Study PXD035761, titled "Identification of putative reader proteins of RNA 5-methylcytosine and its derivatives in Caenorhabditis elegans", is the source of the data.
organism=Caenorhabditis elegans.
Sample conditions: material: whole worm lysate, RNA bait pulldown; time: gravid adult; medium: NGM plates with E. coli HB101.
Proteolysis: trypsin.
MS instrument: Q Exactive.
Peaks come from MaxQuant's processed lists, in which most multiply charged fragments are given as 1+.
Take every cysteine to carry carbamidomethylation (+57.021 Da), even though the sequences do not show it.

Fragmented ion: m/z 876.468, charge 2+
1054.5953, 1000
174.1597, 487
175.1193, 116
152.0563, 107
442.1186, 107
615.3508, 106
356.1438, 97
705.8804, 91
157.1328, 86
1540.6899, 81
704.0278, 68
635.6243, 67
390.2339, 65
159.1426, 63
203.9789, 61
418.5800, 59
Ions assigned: 157.1328 is a2 | 175.1193 is y1 | 356.1438 is int(PEE) | 615.3508 is y6 | 1054.5953 is y10
Shortlist:
1. AITGPEEPTQLGAAQLR | uncertain